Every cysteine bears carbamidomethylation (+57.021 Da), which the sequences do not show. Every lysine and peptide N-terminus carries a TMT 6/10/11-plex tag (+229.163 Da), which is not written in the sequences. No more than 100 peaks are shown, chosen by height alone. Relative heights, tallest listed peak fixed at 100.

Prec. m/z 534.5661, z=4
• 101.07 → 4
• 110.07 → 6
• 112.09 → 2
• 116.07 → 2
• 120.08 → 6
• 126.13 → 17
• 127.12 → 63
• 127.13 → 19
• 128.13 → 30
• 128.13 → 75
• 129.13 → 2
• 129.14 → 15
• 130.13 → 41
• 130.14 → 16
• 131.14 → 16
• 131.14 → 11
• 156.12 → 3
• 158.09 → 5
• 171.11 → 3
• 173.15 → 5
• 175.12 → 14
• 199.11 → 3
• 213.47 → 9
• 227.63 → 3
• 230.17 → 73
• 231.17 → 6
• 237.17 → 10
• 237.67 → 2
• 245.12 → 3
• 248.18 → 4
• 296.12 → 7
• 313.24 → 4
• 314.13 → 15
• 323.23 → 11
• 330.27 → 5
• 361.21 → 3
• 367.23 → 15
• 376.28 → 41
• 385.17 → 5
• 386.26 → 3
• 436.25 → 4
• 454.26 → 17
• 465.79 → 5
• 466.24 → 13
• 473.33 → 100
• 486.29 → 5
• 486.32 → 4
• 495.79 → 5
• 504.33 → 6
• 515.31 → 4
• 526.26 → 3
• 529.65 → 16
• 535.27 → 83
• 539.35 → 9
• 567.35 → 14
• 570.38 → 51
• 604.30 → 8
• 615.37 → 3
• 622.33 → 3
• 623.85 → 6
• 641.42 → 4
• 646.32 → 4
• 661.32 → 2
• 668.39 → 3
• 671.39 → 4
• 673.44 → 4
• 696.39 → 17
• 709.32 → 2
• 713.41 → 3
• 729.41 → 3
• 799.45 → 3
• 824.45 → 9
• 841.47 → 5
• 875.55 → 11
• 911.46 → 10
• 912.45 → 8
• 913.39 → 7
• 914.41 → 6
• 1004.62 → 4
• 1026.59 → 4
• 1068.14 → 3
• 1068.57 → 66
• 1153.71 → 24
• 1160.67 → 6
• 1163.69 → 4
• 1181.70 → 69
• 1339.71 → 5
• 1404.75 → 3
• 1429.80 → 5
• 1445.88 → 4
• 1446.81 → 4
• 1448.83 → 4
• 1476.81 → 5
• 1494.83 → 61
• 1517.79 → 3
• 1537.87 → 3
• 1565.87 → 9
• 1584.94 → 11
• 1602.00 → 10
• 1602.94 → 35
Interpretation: HSLEQKPTDAPPK
Match probability: 99%
Mods: only the fixed ones
Calculated mass: 2134.2355 Da
Precursor error: -0.1 ppm
Bonds covered: 10 of 12
Protein: HLA class II histocompatibility antigen gamma chain (CD74, P04233)
Location: 196-208
Precursor neutral mass: 2134.235 Da
Order not fixed by the main ion series: P7-D9
Fragment matches: 101.07 immonium Q; 110.07 immonium H; 126.13 reporter ion; 127.12 reporter ion; 127.13 reporter ion; 128.13 reporter ion; 128.13 reporter ion; 129.13 reporter ion; 129.14 reporter ion; 130.13 reporter ion; 130.14 reporter ion; 131.14 reporter ion; 131.14 reporter ion; 171.11 internal-PT-CO; 199.11 internal-PT; 227.63 b2++; 230.17 intact tag; 231.17 intact tag iso1; 237.17 y2++; 237.67 y2++ iso1; 296.12 internal-PTD-H2O; 314.13 internal-PTD; 367.23 b1; 376.28 y1; 385.17 internal-PTDA; 436.25 b2-H2O; 454.26 b2; 473.33 y2; 486.32 internal-QK; 539.35 a3; 567.35 b3; 570.38 y3; 615.37 internal-EQK; 641.42 y4; 668.39 a4; 671.39 internal-KPTD; 696.39 b4; 824.45 b5; 1153.71 a6; 1163.69 b6-H2O; 1181.70 b6; 1476.81 b9-H2O; 1494.83 b9; 1537.87 a10; 1565.87 b10

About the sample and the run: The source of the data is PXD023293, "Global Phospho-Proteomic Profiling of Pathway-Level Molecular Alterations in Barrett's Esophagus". The specimen is from Homo sapiens. Conditions of this sample: material: esophageal biopsy; multiplexed: Barrett's esophagus, paired adjacent normal and non-Barrett's control biopsies. Digestion of the proteins employed trypsin. The instrument was Q Exactive HF-X. Fragment m/z values are singly charged equivalents where a charge could be assigned, and as recorded otherwise.